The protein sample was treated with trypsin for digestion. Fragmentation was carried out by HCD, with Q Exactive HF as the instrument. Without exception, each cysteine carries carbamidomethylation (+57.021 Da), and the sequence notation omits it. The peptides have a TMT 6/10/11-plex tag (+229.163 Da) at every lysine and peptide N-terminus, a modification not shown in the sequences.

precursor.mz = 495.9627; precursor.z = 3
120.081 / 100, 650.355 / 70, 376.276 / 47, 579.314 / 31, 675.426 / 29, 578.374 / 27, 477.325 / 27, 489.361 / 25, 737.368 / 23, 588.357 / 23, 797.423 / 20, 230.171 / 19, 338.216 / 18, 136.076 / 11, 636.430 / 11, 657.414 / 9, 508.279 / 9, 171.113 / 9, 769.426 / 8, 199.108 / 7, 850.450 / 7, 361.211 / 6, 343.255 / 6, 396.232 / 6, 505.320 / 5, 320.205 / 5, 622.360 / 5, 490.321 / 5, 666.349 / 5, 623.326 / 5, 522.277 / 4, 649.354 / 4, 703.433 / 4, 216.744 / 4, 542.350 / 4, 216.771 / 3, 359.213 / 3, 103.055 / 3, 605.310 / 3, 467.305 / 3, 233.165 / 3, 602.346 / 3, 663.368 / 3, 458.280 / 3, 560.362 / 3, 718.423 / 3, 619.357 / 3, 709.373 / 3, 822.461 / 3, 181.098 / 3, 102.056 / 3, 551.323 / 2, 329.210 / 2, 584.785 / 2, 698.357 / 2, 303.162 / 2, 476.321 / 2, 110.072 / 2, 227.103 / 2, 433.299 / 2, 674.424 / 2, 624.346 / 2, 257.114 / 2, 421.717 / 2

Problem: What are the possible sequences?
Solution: EYTNIFLK 99%

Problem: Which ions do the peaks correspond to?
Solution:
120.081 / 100 immonium F, 650.355 / 70 ?, 376.276 / 47 y(1), 579.314 / 31 ?, 675.426 / 29 ?, 578.374 / 27 ?, 477.325 / 27 ?, 489.361 / 25 y(2), 737.368 / 23 b(4), 588.357 / 23 ?, 797.423 / 20 ?, 230.171 / 19 tag ion, 338.216 / 18 ?, 136.076 / 11 immonium Y, 636.430 / 11 y(3), 657.414 / 9 ?, 508.279 / 9 ?, 171.113 / 9 ?, 769.426 / 8 ?, 199.108 / 7 ?, 850.450 / 7 b(5), 361.211 / 6 ?, 343.255 / 6 ?, 396.232 / 6 ?, 505.320 / 5 ?, 320.205 / 5 ?, 622.360 / 5 ?, 490.321 / 5 ?, 666.349 / 5 ?, 623.326 / 5 b(3), 522.277 / 4 b(2), 649.354 / 4 ?, 703.433 / 4 ?, 216.744 / 4 ?, 542.350 / 4 ?, 216.771 / 3 ?, 359.213 / 3 b(1), 103.055 / 3 ?, 605.310 / 3 b(3)-H2O, 467.305 / 3 ?, 233.165 / 3 ?, 602.346 / 3 ?, 663.368 / 3 ?, 458.280 / 3 ?, 560.362 / 3 ?, 718.423 / 3 ?, 619.357 / 3 ?, 709.373 / 3 a(4), 822.461 / 3 a(5), 181.098 / 3 ?, 102.056 / 3 immonium E, 551.323 / 2 ?, 329.210 / 2 ?, 584.785 / 2 ?, 698.357 / 2 ?, 303.162 / 2 ?, 476.321 / 2 ?, 110.072 / 2 ?, 227.103 / 2 ?, 433.299 / 2 ?, 674.424 / 2 ?, 624.346 / 2 ?, 257.114 / 2 ?, 421.717 / 2 ?

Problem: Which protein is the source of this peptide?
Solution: Coagulation factor IX (F9, P16296), residues 341 to 348.

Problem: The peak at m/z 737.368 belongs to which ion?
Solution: What appears at m/z 737.368 is b(4), namely the first 4 residues (EYTN), charge 1+.

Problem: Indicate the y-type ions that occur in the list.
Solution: y1, y2 and y3.